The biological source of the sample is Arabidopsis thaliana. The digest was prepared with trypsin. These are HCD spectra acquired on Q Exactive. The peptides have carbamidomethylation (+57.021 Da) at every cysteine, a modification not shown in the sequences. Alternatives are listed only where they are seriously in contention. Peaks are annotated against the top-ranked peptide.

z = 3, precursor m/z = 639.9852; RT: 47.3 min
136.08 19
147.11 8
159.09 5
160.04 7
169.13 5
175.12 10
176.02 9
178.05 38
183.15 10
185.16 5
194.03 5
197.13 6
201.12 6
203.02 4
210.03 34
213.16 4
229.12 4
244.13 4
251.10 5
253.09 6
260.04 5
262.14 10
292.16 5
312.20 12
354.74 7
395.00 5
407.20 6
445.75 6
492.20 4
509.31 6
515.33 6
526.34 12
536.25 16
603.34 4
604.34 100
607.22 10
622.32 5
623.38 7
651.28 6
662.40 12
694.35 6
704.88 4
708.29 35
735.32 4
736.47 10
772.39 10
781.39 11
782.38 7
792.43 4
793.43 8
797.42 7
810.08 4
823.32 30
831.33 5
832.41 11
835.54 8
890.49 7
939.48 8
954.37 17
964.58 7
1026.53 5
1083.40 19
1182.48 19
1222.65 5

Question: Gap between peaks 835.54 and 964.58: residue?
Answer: That is a gap of 129.04, so it matches glutamate (E) (residue mass 129.04).

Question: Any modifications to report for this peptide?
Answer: None.

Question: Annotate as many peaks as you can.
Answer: y1+ at 175.12, y3+ at 407.20, y4+ at 536.25, y5+ at 651.28, y6+ at 708.29, y7+ at 823.32, y8+ at 954.37, y9+ at 1083.40, y10+ at 1182.48, b5+ at 526.34, b6+ at 623.38, b6++ at 312.20, b7+ at 736.47, b8+ at 835.54, b9+ at 964.58, b5-NH3+ at 509.31

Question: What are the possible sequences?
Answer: IKVANPIVEMDGDEMTR
Estimated confidence: 0.99
Could also be: none
Likely also present: IIRQEPSDSPMFIINR, 3+, precursor 639.34. Ions: y4+ at 515.33, y5+ at 662.40, y7+ at 890.49, b9+ at 1026.53